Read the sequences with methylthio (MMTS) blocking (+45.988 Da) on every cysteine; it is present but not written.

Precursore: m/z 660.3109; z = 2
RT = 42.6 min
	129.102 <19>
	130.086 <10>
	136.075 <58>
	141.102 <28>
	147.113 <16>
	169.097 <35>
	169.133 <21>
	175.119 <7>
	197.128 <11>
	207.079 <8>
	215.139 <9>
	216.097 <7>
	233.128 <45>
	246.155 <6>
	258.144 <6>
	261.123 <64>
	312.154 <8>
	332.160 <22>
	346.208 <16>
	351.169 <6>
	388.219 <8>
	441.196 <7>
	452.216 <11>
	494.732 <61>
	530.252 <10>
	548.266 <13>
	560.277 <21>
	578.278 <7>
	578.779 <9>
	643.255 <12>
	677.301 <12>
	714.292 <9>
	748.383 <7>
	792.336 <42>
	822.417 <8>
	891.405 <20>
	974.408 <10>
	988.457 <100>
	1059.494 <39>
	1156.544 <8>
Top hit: YPAPVDESDAQK (very high)
Calculated mass: 1318.6041 Da; Bond coverage: 8 of 11; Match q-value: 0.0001; From protein: E1 ubiquitin-activating enzyme (AXG93_421s1070, A0A176VKI0); Position in protein: 349-360
What each peak is: 129.102 [y1-H2O], 130.086 [y1-NH3], 136.075 [Imm-Y], 141.102 [internal PA-CO], 147.113 [y1], 169.097 [internal PA], 169.133 [internal PV-CO], 197.128 [internal PV], 233.128 [a2], 258.144 [y2-NH3], 261.123 [b2], 312.154 [internal PVD], 332.160 [b3], 346.208 [y3], 441.196 [internal PVDE], 494.732 [y9++], 530.252 [y10++], 548.266 [y5], 578.779 [y11++], 643.255 [internal PVDESD], 792.336 [y7], 891.405 [y8], 974.408 [b9], 988.457 [y9], 1059.494 [y10], 1156.544 [y11]

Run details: The specimen is from Marchantia polymorpha. The proteins were cleaved with trypsin. Instrument used: Orbitrap Exploris 480. Fragmentation used: HCD.